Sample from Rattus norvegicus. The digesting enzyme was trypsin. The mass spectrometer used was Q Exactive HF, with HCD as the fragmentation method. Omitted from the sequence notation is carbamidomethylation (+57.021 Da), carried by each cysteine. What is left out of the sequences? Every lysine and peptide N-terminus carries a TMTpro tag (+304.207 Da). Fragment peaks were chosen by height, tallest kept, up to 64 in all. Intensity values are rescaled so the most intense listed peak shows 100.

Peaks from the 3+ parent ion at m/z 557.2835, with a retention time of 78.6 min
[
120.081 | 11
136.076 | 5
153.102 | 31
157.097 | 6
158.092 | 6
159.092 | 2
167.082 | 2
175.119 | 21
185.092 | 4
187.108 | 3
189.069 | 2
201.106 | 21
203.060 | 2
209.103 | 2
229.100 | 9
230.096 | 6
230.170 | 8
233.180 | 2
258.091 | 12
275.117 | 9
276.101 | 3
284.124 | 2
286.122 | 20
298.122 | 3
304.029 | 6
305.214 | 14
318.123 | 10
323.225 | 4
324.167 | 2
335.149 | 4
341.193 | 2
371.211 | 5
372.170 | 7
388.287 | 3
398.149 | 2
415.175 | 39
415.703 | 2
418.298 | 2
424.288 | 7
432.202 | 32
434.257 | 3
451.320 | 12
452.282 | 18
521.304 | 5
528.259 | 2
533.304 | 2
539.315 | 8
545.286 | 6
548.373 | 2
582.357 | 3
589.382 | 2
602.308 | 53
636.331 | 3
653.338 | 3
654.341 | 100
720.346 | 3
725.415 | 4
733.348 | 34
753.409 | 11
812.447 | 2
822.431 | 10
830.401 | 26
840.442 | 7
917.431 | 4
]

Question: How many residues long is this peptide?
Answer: The peptide is 12 residues long.

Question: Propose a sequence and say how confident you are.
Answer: FSDVSPMGLPCR (firm)

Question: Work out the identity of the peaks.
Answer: F immonium (120.08), internal SP-28 (157.10), y1-17 (158.09), internal SP-18 (167.08), y1 (175.12), internal SP (185.09), internal VS (187.11), internal MG (189.07), internal PM-28 (201.11), internal PM (229.10), internal PC-28 (230.10), internal PC (258.09), internal PMG (286.12), tag ion (305.21), y2-17 (318.12), y2 (335.15), y3-17 (415.18), y7^2 (415.70), a1 (424.29), y3 (432.20), b1 (452.28), b2-18 (521.30), y4-17 (528.26), b2 (539.32), y4 (545.29), y5 (602.31), b3-18 (636.33), b3 (654.34), a4 (725.42), y6 (733.35), b4 (753.41), a5 (812.45), b5-18 (822.43), y7 (830.40), b5 (840.44), y8 (917.43)

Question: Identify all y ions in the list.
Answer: y1, y2, y3, y4, y5, y6, y7 and y8.

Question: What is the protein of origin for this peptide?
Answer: Cytochrome P450 2B3 (Cyp2b3, P13107), residues 359 to 370.